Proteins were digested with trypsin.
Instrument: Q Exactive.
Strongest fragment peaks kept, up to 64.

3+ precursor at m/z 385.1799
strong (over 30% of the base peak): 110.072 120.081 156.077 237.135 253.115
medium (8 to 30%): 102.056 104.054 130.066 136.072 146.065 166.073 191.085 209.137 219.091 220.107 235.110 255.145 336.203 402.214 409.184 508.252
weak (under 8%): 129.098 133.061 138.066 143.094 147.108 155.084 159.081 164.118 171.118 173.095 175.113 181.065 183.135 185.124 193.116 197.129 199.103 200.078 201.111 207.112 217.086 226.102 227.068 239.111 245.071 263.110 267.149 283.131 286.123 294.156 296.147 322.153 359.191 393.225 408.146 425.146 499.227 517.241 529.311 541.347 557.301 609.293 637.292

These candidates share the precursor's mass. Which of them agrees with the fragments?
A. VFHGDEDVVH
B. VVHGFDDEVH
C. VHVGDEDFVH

VHVGDEDFVH, option C.

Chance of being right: 0.99
Matched peaks:
  156.077 y1
  255.145 y2
  402.214 y3
  517.241 y4
  237.135 b2
  336.203 b3
  393.225 b4
  508.252 b5
  637.292 b6
  138.066 y1-H2O
  499.227 y4-H2O
  294.156 internal HVG
  409.184 internal HVGD
  102.056 imm. E
  110.072 imm. H
  120.081 imm. F